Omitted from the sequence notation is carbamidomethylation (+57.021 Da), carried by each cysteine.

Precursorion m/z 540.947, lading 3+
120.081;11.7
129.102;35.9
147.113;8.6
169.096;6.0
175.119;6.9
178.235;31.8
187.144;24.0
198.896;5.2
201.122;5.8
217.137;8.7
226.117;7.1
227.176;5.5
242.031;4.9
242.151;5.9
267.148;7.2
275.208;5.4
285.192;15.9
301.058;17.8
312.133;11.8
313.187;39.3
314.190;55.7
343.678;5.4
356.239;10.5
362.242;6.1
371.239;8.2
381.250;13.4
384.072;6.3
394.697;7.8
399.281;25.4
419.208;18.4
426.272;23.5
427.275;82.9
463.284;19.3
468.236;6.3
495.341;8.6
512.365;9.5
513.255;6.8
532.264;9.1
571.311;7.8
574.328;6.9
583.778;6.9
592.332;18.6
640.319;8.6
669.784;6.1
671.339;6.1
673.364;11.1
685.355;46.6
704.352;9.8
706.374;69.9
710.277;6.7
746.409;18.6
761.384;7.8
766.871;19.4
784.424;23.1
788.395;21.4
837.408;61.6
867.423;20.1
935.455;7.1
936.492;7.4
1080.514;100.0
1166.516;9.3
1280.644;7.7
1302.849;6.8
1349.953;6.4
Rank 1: VNKLDDVMNETSKK
Estimated probability: 0.99
Molecular formula: C67H117N19O25S
Theoretical neutral mass: 1619.8189 Da
Share of listed intensity explained: 33%
Backbone bonds with an ion: 12 of 13
Measured neutral mass: 1619.819 Da
Residues whose order the peaks leave open: none
Fragment assignments: 129.102 (y(1)-18); 147.113 (y(1)); 275.208 (y(2)); 362.242 (y(3)); 419.208 (y(7)^2); 463.284 (y(4)); 574.328 (y(5)-18); 583.778 (y(10)^2); 592.332 (y(5)); 640.319 (y(11)^2); 685.355 (b(6)); 704.352 (y(12)^2); 706.374 (y(6)); 761.384 (y(13)^2); 784.424 (b(7)); 837.408 (y(7)); 936.492 (y(8)); 1166.516 (y(10))

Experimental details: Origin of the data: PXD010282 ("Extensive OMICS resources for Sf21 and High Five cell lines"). Species in the dataset: Spodoptera frugiperda and Trichoplusia ni. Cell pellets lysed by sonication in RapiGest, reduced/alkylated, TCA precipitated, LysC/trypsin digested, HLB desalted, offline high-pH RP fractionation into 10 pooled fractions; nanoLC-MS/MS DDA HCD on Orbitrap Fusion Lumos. Conditions of this sample: strain: High Five; material: cells; extract: tryptic peptides, high pH reversed-phase prefractionated; method: MaxQuant Andromeda peak list, HCD FTMS. enzyme=trypsin. Fragment peaks have been charge-reduced to 1+ wherever their charge could be determined.